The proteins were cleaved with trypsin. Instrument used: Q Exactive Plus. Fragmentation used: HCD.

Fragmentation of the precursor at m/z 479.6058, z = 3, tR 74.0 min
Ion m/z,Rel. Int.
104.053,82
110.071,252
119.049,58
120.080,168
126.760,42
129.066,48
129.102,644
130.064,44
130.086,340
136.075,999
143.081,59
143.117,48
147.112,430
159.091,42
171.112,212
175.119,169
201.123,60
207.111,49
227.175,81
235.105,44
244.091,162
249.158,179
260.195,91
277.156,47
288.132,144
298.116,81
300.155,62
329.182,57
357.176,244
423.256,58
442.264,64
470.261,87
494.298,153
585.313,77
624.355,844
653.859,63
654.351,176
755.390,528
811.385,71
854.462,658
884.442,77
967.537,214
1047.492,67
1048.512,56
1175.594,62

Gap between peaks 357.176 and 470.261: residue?
Taking the difference yields 113.085, in agreement with leucine or isoleucine (L/I), residue mass 113.084.

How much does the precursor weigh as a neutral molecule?
The neutral mass is 1435.796 Da, from (m/z − 1.00728) × 3.

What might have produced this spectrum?
LGADLIVMPSHKR (99%)

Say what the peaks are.
175.119,y_1
624.355,y_5
755.390,y_6
854.462,y_7
967.537,y_8
171.112,b_2
357.176,b_4
470.261,b_5
143.117,a_2
329.182,a_4
442.264,a_5
129.066,int(GA)
227.175,int(LI)
244.091,int(GAD)
300.155,int(ADL)
104.053,imm M
110.071,imm H

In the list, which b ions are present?
b2, b4 and b5.

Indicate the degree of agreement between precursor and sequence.
Expected m/z 479.6063; deviation -1.0 ppm.

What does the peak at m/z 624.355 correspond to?
You are looking at y_5 at m/z 624.355, which corresponds to the last 5 residues (PSHKR), charge 1+.

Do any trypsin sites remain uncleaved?
1 altogether: after K12.